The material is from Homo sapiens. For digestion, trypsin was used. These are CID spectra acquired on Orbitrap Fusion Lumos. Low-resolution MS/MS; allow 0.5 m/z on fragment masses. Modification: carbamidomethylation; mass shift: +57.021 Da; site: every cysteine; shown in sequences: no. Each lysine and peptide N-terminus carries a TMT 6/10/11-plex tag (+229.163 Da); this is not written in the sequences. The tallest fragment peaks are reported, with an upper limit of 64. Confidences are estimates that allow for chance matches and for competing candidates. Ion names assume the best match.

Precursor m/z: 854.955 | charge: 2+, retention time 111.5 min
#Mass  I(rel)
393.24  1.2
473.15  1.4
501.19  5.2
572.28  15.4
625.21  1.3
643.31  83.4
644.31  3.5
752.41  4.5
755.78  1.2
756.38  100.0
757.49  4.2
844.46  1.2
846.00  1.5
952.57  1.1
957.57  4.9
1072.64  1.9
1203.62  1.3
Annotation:
b1 393.24
b4 752.41
y4 757.49
b6 952.57
y6 957.57
What it could be:
* YLMDLSYSMK, 90%
PTMs: only the fixed ones | Chemical formula: C72[13C]8H127N13[15N]2O21S2 | Theoretical neutral mass: 1707.8981 Da | Intensity explained: 7% | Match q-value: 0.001 | Peptide ends: one end was not made by the enzyme | Order not fixed by the main ion series: L2-D4, L5-S6, Y7-K10